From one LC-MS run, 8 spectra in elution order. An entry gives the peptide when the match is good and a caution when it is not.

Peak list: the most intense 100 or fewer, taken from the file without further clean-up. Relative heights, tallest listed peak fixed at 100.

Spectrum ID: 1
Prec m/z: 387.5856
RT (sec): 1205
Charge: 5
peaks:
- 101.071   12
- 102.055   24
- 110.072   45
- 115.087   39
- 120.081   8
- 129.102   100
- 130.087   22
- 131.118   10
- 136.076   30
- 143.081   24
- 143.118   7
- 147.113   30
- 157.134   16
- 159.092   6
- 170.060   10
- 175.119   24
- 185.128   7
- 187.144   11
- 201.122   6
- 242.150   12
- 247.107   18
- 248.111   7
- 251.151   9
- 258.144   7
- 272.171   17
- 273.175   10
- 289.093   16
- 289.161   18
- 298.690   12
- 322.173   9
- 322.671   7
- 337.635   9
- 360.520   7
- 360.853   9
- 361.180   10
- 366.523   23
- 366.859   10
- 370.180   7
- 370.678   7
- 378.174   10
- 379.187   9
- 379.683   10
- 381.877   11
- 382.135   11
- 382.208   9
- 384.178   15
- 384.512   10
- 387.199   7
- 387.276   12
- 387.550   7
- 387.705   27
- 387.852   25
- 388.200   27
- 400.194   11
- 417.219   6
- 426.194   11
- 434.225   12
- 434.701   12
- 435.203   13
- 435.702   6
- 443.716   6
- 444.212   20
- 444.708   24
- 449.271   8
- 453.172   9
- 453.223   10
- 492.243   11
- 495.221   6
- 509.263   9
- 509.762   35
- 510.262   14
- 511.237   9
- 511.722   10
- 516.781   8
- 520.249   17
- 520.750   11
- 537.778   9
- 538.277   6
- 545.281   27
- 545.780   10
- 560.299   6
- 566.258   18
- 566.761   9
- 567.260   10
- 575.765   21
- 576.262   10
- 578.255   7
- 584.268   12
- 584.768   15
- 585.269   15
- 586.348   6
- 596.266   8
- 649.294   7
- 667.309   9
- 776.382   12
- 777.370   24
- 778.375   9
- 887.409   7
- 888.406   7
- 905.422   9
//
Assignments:
102.055  imm. E
110.072  imm. H
129.102  y1-H2O
130.087  y1-NH3
147.113  y1
187.144  a2
382.135  internal HED
384.178  prec-NH3⁵⁺
434.225  y8²⁺
449.271  y4
453.172  internal HEDA
495.221  internal IHED
520.249  y10²⁺
520.750  y10²⁺+i
575.765  y11-H2O²⁺
576.262  y11-H2O²⁺+i
578.255  b5-H2O
584.768  y11²⁺
585.269  y11²⁺+i
596.266  b5
649.294  b6-H2O
667.309  b6
Peptide candidates:
- TIHEDAVEGDHSGHSSKK	99%
Chemical formula: C79H124N26O31; Bond coverage: 7 of 17; Source protein: V-type proton ATPase 116 kDa subunit a 4 (Atp6v0a4, Q920R6); Neutral mass: 1932.892 Da

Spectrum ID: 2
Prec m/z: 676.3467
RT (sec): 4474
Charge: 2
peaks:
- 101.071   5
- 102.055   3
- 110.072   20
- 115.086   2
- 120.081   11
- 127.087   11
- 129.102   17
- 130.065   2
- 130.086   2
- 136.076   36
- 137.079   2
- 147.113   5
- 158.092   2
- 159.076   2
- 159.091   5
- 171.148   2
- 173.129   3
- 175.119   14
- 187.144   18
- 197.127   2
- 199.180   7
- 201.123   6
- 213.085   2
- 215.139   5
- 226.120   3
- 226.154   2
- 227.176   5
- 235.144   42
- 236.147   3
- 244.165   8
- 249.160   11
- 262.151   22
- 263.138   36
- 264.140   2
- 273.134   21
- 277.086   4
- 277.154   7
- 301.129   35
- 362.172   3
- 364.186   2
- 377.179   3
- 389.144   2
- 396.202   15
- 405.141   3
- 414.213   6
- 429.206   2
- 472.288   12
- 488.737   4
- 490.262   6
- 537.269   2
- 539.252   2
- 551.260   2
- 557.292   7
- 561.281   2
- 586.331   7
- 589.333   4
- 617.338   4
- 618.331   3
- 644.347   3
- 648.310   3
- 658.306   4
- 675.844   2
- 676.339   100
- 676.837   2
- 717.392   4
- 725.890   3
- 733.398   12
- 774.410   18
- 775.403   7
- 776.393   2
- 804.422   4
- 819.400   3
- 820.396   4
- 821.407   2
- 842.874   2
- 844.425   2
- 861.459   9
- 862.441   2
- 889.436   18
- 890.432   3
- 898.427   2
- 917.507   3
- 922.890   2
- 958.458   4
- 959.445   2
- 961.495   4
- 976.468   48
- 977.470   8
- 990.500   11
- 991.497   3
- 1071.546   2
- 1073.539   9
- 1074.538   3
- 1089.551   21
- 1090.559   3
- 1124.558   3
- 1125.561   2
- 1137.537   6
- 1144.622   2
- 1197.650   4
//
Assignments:
101.071  imm. Q
136.076  imm. Y
137.079  imm. Y+i
158.092  y1-NH3
173.129  internal IS-CO
175.119  y1
201.123  internal IS
235.144  a2
236.147  a2+i
249.160  internal YI-CO
262.151  y2
263.138  b2
264.140  b2+i
277.154  internal YI
364.186  internal YIS
377.179  y3
488.737  y9²⁺
490.262  y4
589.333  y5
717.392  y6
774.410  y7
844.425  b8-H2O
889.436  y8
890.432  y8+i
958.458  y9-H2O
959.445  y9-NH3
976.468  y9
977.470  y9+i
1071.546  y10-H2O
1089.551  y10
1090.559  y10+i
Peptide candidates:
- VYISN(+0.98)GQVLDSR	99%
Chemical formula: C58H94N16O21; Bond coverage: 10 of 11; Source protein: Selenoprotein K (Selenok, Q9JLJ1); Neutral mass: 1350.679 Da

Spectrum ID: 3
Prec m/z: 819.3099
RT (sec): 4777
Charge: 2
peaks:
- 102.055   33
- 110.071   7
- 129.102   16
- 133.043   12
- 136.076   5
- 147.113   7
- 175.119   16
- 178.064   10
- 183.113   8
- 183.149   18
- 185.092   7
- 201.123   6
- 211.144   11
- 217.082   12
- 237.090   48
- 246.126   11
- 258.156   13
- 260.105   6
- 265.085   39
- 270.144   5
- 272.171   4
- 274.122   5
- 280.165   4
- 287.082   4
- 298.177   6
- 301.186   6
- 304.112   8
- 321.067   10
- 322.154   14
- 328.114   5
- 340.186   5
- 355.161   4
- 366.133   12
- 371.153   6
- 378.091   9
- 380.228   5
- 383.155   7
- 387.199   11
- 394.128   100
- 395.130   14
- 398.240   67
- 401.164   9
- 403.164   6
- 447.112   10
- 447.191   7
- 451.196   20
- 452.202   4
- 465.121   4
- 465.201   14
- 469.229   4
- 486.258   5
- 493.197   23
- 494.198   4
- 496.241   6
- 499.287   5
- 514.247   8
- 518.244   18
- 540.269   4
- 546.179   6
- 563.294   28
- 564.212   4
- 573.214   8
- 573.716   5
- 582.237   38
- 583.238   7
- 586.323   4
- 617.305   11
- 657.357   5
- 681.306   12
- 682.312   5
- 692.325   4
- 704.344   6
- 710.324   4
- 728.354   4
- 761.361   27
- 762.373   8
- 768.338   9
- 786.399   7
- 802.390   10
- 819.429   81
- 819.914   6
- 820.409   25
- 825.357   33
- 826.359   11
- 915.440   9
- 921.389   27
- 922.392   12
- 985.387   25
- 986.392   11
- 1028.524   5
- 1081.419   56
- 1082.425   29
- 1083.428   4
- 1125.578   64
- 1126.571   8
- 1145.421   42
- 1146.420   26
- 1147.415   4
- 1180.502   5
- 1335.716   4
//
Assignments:
102.055  imm. E
133.043  imm. C(cam)
175.119  y1
237.090  a2
258.156  y2-CH4SO
265.085  b2
322.154  y2
366.133  a3
378.091  internal C(+57.02)C(+57.02)G
387.199  y3-CH4SO
394.128  b3
395.130  b3+i
447.191  internal SVME
451.196  y3
452.202  y3+i
465.121  internal C(+57.02)C(+57.02)GS
465.201  a4
493.197  b4
494.198  b4+i
564.212  y9-H2O²⁺
573.214  y9²⁺
573.716  y9²⁺+i
582.237  y4
583.238  y4+i
617.305  y5-CH4SO
681.306  y5
682.312  y5+i
704.344  y6-CH4SO
761.361  y7-CH4SO
768.338  y6
825.357  y7
826.359  y7+i
921.389  y8-CH4SO
922.392  y8-CH4SO+i
985.387  y8
986.392  y8+i
1081.419  y9-CH4SO
1082.425  y9-CH4SO+i
1083.428  y9-CH4SO+2i
1145.421  y9
1146.420  y9+i
1147.415  y9+2i
Peptide candidates:
- C(+47.98)IEVC(+57.02)C(+57.02)GSVMEM(+15.99)R	85%
Chemical formula: C60H104N18O25S5; Bond coverage: 11 of 12; Source protein: Sodium/potassium-transporting ATPase subunit alpha-1 (Atp1a1, Q8VDN2); Neutral mass: 1636.605 Da

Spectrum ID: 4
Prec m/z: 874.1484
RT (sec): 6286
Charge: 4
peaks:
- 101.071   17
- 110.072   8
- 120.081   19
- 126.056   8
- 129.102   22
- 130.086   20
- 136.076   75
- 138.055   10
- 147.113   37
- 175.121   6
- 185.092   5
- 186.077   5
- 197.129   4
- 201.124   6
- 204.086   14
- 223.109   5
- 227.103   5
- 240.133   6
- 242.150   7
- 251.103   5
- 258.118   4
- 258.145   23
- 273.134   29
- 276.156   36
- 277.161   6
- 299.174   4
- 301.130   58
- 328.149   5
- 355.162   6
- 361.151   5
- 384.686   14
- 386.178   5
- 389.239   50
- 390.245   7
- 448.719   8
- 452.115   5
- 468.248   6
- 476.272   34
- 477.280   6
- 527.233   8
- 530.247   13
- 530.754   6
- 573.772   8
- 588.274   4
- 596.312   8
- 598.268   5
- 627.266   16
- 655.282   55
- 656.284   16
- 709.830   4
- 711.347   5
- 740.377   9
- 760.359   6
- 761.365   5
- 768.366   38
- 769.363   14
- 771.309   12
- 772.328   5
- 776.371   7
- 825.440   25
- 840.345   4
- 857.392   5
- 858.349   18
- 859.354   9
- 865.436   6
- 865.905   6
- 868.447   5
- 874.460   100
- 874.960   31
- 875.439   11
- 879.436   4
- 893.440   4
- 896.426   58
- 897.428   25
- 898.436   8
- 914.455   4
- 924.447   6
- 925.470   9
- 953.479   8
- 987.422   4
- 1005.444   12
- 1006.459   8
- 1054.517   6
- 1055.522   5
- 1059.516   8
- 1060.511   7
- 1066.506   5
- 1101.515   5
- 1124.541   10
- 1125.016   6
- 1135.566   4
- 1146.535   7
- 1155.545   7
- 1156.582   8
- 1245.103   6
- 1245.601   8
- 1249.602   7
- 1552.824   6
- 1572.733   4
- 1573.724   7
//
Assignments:
101.071  imm. Q
110.072  imm. H
120.081  imm. F
129.102  y1-H2O
130.086  y1-NH3
136.076  imm. Y
147.113  y1
201.124  internal SL
223.109  internal YS-CO
227.103  internal PE
242.150  internal IQ
251.103  internal YS
258.145  y2-H2O
273.134  a2
276.156  y2
277.161  y2+i
299.174  internal GIQ
301.130  b2
328.149  b6²⁺
355.162  internal PEAG
384.686  b7²⁺
386.178  internal GDGR
389.239  y3
390.245  y3+i
448.719  b8²⁺
468.248  internal PEAGI
476.272  y4
477.280  y4+i
527.233  b4
530.247  b9²⁺
573.772  b10²⁺
598.268  b5
627.266  y5
655.282  b6
656.284  b6+i
711.347  b20³⁺
740.377  a7
768.366  b7
769.363  b7+i
771.309  y7
840.345  y8-H2O
858.349  y8
859.354  y8+i
896.426  b8
897.428  b8+i
898.436  b8+2i
987.422  y9-H2O
1066.506  b20²⁺
1146.535  b10
1245.103  b23²⁺
1245.601  b23²⁺+i
1572.733  y14
1573.724  y14+i
Peptide candidates:
- HYPEAGIQYSSTTTGDGRPLDIEFSGSC(+47.98)SLEK	90%
Chemical formula: C148H225N39O57S; Bond coverage: 18 of 31; Source protein: NADH dehydrogenase [ubiquinone] 1 alpha subcomplex subunit 10, mitochondrial (Ndufa10, Q99LC3); Neutral mass: 3492.564 Da

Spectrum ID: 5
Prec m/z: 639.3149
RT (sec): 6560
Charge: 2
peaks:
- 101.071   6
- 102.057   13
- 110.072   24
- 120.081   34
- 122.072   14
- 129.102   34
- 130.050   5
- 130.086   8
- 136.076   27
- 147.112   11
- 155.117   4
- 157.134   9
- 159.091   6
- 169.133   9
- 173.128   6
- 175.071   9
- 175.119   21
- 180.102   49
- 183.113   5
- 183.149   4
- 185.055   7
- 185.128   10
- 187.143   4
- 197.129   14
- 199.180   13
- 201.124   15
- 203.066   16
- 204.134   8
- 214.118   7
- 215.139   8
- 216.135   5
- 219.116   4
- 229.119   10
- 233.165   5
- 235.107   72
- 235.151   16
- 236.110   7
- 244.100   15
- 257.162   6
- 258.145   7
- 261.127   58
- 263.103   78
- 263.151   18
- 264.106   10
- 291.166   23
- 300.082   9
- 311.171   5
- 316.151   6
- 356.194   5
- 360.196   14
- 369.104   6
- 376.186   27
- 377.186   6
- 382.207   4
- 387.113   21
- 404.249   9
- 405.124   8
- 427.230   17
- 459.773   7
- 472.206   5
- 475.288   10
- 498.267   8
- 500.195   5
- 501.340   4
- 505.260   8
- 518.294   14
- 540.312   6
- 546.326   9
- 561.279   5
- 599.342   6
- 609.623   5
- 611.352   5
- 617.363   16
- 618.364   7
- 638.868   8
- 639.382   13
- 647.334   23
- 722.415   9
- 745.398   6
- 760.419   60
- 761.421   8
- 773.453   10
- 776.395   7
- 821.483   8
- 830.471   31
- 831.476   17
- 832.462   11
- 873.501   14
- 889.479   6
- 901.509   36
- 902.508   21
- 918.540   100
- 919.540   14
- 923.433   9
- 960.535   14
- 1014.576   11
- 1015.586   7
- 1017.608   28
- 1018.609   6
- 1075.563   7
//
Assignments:
175.071  a2
175.119  y1
185.055  b2-H2O
203.066  b2
300.082  b3-H2O
387.113  b4-H2O
405.124  b4
500.195  b5-H2O
518.294  y4
647.334  y5
760.419  y6
761.421  y6+i
873.501  y7
960.535  y8
1075.563  y9
Peptide candidates:
- DSDSILETLQ(+0.98)R	99%
Chemical formula: C52H88N14O23; Bond coverage: 7 of 10; Source protein: NADH dehydrogenase [ubiquinone] flavoprotein 2, mitochondrial (Ndufv2, Q9D6J6); Neutral mass: 1276.615 Da

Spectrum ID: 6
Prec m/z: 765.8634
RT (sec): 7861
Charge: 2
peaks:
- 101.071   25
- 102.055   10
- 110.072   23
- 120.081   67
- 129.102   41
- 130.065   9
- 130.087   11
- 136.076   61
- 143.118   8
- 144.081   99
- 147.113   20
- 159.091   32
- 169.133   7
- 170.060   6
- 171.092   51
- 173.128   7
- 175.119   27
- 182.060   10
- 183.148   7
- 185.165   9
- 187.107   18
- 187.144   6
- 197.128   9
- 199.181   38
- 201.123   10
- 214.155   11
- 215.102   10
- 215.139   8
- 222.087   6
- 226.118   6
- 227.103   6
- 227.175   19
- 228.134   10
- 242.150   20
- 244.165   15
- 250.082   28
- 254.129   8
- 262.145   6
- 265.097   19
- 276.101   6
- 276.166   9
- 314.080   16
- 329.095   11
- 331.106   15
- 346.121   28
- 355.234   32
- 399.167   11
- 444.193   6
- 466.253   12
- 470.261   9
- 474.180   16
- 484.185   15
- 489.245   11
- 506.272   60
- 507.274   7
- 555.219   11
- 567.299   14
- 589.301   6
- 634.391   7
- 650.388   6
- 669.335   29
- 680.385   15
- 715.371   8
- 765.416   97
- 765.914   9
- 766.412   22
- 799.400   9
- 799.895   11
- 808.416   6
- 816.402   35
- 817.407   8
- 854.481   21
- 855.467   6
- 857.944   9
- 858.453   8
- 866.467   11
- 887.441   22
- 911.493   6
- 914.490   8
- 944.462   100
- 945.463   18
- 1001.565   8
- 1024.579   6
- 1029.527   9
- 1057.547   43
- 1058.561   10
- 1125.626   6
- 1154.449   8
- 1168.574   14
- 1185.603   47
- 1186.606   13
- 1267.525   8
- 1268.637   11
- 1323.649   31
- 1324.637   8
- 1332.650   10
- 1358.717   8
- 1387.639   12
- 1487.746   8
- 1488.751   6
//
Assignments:
101.071  imm. Q
120.081  imm. F
136.076  imm. Y
159.091  imm. W
175.119  y1
242.150  internal LGA
346.121  b2
474.180  b3
489.245  y4-NH3
506.272  y4
507.274  y4+i
669.335  y5
816.402  y6
817.407  y6+i
887.441  y7
944.462  y8
945.463  y8+i
1057.547  y9
1168.574  y10-NH3
1185.603  y10
1186.606  y10+i
Peptide candidates:
- (+27.99)-WMQLGAFYPFSR	80%
Neutral mass: 1529.712 Da

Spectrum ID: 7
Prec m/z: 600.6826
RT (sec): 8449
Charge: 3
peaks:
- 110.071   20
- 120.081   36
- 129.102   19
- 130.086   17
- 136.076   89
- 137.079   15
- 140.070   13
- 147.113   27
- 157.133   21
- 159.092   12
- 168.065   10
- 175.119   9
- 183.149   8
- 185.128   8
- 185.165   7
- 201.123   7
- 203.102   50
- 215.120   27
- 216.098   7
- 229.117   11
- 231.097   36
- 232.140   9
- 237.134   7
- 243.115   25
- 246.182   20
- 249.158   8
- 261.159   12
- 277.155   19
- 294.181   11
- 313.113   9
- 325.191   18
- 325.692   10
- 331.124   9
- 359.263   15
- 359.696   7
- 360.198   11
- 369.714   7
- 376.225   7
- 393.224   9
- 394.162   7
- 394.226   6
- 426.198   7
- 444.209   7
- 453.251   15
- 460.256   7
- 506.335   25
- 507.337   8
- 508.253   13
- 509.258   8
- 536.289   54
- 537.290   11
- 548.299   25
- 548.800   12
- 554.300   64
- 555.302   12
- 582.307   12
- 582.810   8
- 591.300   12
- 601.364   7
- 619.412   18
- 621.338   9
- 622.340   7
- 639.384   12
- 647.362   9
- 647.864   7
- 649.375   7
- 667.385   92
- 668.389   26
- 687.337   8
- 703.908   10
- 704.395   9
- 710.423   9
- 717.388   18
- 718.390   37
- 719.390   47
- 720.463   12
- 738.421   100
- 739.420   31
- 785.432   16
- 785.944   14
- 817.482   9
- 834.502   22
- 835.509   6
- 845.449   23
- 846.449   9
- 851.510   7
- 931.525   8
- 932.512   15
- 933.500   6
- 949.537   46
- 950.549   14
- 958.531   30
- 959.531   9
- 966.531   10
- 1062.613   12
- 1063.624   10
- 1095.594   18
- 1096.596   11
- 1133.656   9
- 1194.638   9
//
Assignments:
120.081  imm. F
129.102  y1-H2O
130.086  y1-NH3
147.113  y1
157.133  internal LA-CO
185.128  internal LA
201.123  internal LD-CO
216.098  internal NT
229.117  internal LD
243.115  b2-H2O
246.182  y2
261.159  internal LF
294.181  b3-CH4SO
313.113  internal DNT-H2O
331.124  internal DNT
359.263  y3
444.209  internal LDNT
453.251  b4-H2O
506.335  y4
507.337  y4+i
536.289  b5-H2O
537.290  b5-H2O+i
554.300  b5
555.302  b5+i
619.412  y5
649.375  b6-H2O
667.385  b6
668.389  b6+i
710.423  a7
720.463  y6
738.421  b7
739.420  b7+i
817.482  y7-NH3
834.502  y7
835.509  y7+i
851.510  b8
931.525  y8-H2O
932.512  y8-NH3
949.537  y8
966.531  b9
1062.613  y9
1063.624  y9+i
1133.656  y10
Peptide candidates:
- M(+15.99)IPIT(-18.01)LALDNTLFLVK	55%
Neutral mass: 1799.026 Da

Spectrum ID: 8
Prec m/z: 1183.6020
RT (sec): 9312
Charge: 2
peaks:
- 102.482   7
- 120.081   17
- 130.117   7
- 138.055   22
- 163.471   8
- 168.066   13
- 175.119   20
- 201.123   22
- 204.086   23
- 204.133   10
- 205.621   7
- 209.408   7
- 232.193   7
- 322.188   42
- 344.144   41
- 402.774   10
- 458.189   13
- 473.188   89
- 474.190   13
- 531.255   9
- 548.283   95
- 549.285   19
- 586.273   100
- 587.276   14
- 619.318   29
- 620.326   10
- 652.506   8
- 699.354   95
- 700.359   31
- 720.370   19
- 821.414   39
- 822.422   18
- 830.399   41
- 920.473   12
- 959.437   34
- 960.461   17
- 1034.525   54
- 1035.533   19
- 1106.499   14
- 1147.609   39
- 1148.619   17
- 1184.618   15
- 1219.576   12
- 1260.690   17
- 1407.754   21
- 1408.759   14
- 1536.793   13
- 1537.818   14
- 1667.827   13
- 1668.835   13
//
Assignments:
120.081  imm. F
175.119  y1
201.123  internal VT
322.188  y2
344.144  b3
473.188  b4
474.190  b4+i
531.255  y4-NH3
548.283  y4
549.285  y4+i
586.273  b5
587.276  b5+i
619.318  y5
620.326  y5+i
699.354  b6
700.359  b6+i
720.370  y6
821.414  y7
822.422  y7+i
830.399  b7
920.473  y8
959.437  b8
1034.525  y9
1035.533  y9+i
1106.499  b9
1147.609  y10
1148.619  y10+i
1219.576  b10
1260.690  y11
1407.754  y12
1408.759  y12+i
1536.793  y13
1667.827  y14
1668.835  y14+i
Peptide candidates:
- (+27.99)-SDIEILMEFLLNVTTAPEFR	90%
Chemical formula: C107H168N24O34S; Bond coverage: 16 of 19; Source protein: Cytochrome b-c1 complex subunit 2, mitochondrial (Uqcrc2, Q9DB77); Neutral mass: 2365.189 Da

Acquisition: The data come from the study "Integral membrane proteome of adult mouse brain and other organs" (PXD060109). The sample was sourced from Mus musculus. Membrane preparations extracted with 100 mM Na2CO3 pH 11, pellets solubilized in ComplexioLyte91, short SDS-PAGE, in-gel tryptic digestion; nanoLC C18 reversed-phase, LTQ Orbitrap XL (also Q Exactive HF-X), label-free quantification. Conditions of this sample: genotype: wild type; material: kidney; extract: integral membrane fraction (carbonate-extracted); time: adult. The proteins had been digested by trypsin.